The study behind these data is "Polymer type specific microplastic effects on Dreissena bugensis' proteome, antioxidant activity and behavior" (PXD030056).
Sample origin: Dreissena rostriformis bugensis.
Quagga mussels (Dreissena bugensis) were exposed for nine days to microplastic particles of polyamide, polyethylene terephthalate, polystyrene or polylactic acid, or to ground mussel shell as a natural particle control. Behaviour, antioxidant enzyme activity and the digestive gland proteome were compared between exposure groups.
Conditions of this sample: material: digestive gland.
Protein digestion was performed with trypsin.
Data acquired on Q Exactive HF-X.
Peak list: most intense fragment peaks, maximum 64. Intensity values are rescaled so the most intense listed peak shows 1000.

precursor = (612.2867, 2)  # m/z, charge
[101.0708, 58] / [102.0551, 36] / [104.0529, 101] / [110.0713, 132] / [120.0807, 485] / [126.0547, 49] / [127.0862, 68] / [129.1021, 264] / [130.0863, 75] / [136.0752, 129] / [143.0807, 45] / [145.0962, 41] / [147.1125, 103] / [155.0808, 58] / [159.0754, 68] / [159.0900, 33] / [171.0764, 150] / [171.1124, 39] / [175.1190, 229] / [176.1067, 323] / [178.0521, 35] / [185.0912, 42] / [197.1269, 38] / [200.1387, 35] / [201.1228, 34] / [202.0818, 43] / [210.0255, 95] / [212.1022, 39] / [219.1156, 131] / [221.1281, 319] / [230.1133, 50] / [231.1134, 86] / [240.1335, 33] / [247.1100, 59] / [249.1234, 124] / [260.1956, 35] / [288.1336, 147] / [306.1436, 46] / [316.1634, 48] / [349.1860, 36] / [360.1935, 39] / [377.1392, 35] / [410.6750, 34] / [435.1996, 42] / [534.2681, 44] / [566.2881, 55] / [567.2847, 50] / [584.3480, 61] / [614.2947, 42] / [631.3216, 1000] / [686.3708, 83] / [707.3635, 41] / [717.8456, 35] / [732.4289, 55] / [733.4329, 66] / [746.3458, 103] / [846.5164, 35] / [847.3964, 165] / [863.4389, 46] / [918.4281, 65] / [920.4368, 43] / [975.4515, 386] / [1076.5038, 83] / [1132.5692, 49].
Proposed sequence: FTGATDPVMER [confident]
Modified residues: none
Chemical formula: C52H82N14O18S
Theoretical neutral mass: 1222.5652 Da
Intensity explained: 57%
Backbone bonds with an ion: 9 of 10
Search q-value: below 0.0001
From protein: Argininosuccinate lyase (DPMN_015012, A0A9D4NCU3)
Protein positions: 16-26
Measured neutral mass: 1222.559 Da
Order taken from the database: M9-E10
What each peak is: {"102.0551": "Imm-E", "104.0529": "Imm-M", "120.0807": "Imm-F", "159.0754": "internal TG", "175.1190": "y1+", "197.1269": "internal PV", "212.1022": "internal TGA-H2O", "221.1281": "a2+", "230.1133": "internal TGA", "231.1134": "b2-H2O+", "249.1234": "b2+", "288.1336": "b3-H2O+", "306.1436": "b3+", "316.1634": "y5++", "435.1996": "y3+", "534.2681": "y4+", "614.2947": "y5-NH3+", "631.3216": "y5+", "746.3458": "y6+", "847.3964": "y7+", "918.4281": "y8+", "975.4515": "y9+", "1076.5038": "y10+"}